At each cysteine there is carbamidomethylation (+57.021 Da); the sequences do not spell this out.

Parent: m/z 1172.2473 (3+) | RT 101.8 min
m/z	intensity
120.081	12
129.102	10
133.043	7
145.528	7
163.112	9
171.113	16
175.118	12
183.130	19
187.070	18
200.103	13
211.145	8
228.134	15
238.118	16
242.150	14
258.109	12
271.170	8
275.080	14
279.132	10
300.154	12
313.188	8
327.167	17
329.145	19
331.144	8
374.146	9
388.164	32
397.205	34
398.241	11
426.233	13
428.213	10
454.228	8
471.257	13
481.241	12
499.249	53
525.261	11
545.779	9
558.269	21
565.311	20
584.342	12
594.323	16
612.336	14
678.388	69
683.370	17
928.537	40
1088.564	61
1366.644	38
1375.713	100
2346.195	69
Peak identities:
y1 +R	175.118
y4 +NLY	565.311
y5 +L	678.388
y7 +HI	928.537
y8 +C	1088.564
y9²⁺ +V	594.323
y11 +ST	1375.713
b3 +AAG	200.103
b4 +E	329.145
b6 +LG	499.249
b7 +I	612.336
b8 +A	683.370
b6-H2O	481.241
a6	471.257
a7	584.342
internal-LG	171.113
internal-GE	187.070
internal-IP	211.145
internal-NI	228.134
internal-GIA	242.150
internal-AGE	258.109
internal-CN	275.080
internal-GEL	300.154
internal-PSAA	327.167
internal-AVC	331.144
internal-VCN	374.146
internal-CNI	388.164
internal-PSAAV	426.233
immonium C(cam)	133.043
Best hit: AAGELGIAVCNIPSAAVEETADSTVCHILNLYR
Confidence: fairly high
Other candidates: none
Calculated monoisotopic mass: 3513.7232 Da; Precursor mass error: -0.9 ppm; Intensity explained: 68%; Backbone bonds with an ion: 12 of 32; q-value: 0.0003; Source protein: C-terminal-binding protein 2 (Ctbp2, P56546); Protein positions: 115-147; Taxon: Mus musculus; Measured neutral mass: 3513.720 Da

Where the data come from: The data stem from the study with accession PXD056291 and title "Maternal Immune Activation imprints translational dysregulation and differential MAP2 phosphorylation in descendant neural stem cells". Taxon: Mus musculus. The sample: material: neural stem cell line from fetal forebrain. Proteolysis was carried out with trypsin. Recorded on Q Exactive.